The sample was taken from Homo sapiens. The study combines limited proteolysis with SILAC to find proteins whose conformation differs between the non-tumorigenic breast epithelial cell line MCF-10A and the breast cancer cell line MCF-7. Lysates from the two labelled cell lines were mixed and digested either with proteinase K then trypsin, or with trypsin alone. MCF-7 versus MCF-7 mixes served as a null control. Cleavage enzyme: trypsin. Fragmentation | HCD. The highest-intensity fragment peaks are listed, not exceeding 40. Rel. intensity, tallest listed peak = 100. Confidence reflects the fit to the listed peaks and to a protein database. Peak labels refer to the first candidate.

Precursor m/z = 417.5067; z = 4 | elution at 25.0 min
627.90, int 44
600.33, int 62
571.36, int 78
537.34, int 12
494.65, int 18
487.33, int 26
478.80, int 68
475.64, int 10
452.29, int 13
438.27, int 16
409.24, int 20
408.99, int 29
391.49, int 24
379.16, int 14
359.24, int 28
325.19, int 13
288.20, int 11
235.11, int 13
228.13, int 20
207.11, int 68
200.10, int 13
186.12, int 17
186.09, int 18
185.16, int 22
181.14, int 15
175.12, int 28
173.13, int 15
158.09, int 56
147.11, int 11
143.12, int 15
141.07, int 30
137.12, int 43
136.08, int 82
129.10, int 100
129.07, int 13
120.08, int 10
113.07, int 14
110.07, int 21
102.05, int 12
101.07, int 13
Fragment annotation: 175.12 -> y1, 288.20 -> y2, 359.24 -> y3, 487.33 -> y4, 478.80 -> y9^2+, 571.36 -> y11^2+, 627.90 -> y12^2+, 475.64 -> y14^3+, 494.65 -> y15^3+, 186.09 -> b2, 158.09 -> a2, 200.10 -> int AGA, 228.13 -> int GAV
Likeliest peptide: NAGAVIGKGGKNIKALR (almost certain)
Modified residues: none; Formula: C72H131N25O20; Calculated monoisotopic mass: 1666.0002 Da; Mass error: -1.5 ppm; Matched intensity: 37%; Backbone bonds with an ion: 9 of 16; From protein: Heterogeneous nuclear ribonucleoprotein K (HNRNPK, P61978); Protein positions: 53-69; Organism: Homo sapiens; Neutral mass: 1665.998 Da